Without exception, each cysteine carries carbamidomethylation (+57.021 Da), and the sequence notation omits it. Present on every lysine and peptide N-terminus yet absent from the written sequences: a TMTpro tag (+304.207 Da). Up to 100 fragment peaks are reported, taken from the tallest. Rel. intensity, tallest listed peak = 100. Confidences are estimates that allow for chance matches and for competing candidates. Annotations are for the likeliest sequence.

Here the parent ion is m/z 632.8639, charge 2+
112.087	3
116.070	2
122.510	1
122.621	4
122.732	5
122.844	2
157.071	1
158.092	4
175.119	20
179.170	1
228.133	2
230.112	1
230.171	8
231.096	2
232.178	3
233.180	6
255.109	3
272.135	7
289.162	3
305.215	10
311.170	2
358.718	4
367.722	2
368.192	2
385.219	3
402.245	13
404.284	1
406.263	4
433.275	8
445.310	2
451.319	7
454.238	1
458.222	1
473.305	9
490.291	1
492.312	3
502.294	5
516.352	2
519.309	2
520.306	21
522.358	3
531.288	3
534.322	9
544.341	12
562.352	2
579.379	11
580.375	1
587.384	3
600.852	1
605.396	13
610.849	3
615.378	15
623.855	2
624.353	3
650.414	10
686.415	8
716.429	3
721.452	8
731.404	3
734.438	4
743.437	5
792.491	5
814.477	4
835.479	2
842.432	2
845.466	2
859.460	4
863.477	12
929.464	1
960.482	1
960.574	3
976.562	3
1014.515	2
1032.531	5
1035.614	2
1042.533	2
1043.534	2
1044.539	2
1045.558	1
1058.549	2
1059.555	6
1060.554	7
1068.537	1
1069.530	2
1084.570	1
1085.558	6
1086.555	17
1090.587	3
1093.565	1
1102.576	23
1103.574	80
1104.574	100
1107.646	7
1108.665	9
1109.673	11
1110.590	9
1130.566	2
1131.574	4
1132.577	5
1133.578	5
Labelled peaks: y(1) +R 175.119 | y(2) +N 289.162 | y(3) +L 402.245 | y(4) +E 531.288 | y(6) +VT 731.404 | y(7) +Q 859.460 | b(1) +T 406.263 | b(2) +Q 534.322 | b(4) +VT 734.438 | b(5) +E 863.477 | b(6) +L 976.562 | y(1)-NH3 158.092 | y(2)-NH3 272.135 | y(3)-NH3 385.219 | y(7)-NH3 842.432 | b(3)-H2O 615.378 | b(4)-H2O 716.429 | b(5)-H2O 845.466 | a(3) 605.396 | a(5) 835.479 | precursor-H2O(2+) 623.855 | precursor-NH3(2+) 624.353 | int(QVTE) 458.222 | Imm-R-NH3 112.087 | intact tag 305.215
Top candidate: TQVTELNR
Conf.: 99%
Modifications: only the fixed ones
Molecular formula: C47[13C]7H94N14[15N]2O18
Precursor error: +2.0 ppm
Matched intensity: 23%
Bond coverage: 6 of 7
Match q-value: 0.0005
Protein: Envoplakin (EVPL, Q92817)
Taxon: Homo sapiens
Measured neutral mass: 1263.713 Da
Probable second peptide in the scan: APAAAGAK (2+, m/z 632.90): y(1) 451.319 | b(2) 473.305 | y(2) 522.358 | b(3) 544.341 | y(3) 579.379 | y(4) 650.414 | b(5) 686.415 | y(5) 721.452 | b(6) 743.437 | y(6) 792.491 | b(7) 814.477

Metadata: Source species: Homo sapiens. The sample: material: cells. The peptides come from proteins digested with trypsin. Fragmentation was done with HCD.